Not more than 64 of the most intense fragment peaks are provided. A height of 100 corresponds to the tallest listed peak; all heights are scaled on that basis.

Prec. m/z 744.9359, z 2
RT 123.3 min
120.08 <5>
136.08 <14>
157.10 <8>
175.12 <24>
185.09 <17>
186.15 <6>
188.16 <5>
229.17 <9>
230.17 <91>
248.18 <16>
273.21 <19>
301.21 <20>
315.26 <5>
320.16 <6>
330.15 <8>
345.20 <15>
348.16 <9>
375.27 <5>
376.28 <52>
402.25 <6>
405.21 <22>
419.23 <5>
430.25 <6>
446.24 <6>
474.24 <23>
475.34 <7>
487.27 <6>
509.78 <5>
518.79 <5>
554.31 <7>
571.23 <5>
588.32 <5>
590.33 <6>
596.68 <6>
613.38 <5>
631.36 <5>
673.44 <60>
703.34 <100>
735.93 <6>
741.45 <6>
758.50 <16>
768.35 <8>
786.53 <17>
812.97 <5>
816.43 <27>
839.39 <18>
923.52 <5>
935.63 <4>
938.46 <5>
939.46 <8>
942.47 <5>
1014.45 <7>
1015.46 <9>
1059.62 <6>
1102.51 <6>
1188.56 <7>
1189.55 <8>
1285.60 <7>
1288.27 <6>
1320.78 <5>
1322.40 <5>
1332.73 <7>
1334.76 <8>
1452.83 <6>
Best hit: (tmt)-AEGTDIPTVK(tmt) (99%)
Molecular formula: C60[13C]8H115N13[15N]2O21
Error: -1.9 ppm
Protein match: Zinc finger C2HC domain-containing protein 1A (ZC2HC1A, Q96GY0)
Protein positions: 56-65
Species: Homo sapiens
Residues the ladder does not order: P7-T8
Fragment matches:
230.17 cleaved tag
273.21 a1
301.21 b1
376.28 y1
402.25 a2
430.25 b2
475.34 y2
487.27 b3
588.32 b4
673.44 y4
703.34 b5
735.93 precursor-H2O²⁺
786.53 y5
816.43 b6
1059.62 y8

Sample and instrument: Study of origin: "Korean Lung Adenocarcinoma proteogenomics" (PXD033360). Sample: Homo sapiens. Conditions of this sample: material: lung tissue; clinical group: never-smoker lung adenocarcinoma without EGFR or ALK alteration; extract: tryptic peptides, high-pH reversed-phase fraction, global proteome; fraction: 8. The protease here was trypsin. Mass spectrometer Q Exactive, fragmentation HCD.